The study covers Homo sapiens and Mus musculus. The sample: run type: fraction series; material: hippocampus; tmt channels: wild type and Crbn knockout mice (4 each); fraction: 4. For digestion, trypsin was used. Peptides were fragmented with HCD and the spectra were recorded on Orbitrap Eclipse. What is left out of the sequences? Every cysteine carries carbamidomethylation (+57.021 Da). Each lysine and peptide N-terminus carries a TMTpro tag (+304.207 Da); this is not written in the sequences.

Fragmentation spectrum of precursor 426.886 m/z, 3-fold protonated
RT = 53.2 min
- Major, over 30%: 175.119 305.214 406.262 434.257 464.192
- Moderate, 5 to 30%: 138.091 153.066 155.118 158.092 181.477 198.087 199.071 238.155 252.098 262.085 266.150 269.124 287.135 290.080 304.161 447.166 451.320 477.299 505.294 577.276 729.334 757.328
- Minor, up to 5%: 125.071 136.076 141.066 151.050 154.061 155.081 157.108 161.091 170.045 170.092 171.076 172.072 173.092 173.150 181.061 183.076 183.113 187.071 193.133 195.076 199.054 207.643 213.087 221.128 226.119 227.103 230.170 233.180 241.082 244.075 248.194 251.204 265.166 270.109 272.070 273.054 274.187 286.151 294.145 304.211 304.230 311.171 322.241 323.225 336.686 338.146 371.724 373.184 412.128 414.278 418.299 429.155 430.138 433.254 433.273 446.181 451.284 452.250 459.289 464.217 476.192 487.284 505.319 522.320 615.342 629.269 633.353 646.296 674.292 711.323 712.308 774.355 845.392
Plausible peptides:
1) EAQS[Dehydrated]ICER | high
Modifications: dehydration on S4; Chemical formula: C46[13C]7H88N14[15N]2O18S; Bond coverage: 7 of 7; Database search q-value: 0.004; Measured neutral mass: 1277.636 Da; Order not shown by the fragments: none
Labelled peaks:
- 155.118: S[Dehydrated]I-CO internal
- 157.108: y1-H2O
- 158.092: y1-NH3
- 170.092: QS[Dehydrated]-CO internal
- 175.119: y1
- 183.113: S[Dehydrated]I internal
- 198.087: QS[Dehydrated] internal
- 262.085: CE-CO internal
- 269.124: AQS[Dehydrated] internal
- 272.070: CE-H2O internal
- 286.151: y2-H2O
- 287.135: y2-NH3
- 290.080: CE internal
- 304.161: y2
- 305.214: cleaved tag
- 311.171: QS[Dehydrated]I internal
- 406.262: a1
- 434.257: b1
- 446.181: y3-H2O
- 447.166: y3-NH3
- 464.192: y3
- 477.299: a2
- 487.284: b2-H2O
- 505.294: b2
- 577.276: y4
- 615.342: b3-H2O
- 629.269: y5-NH3
- 633.353: b3
- 646.296: y5
- 757.328: y6-NH3
- 774.355: y6
- 845.392: y7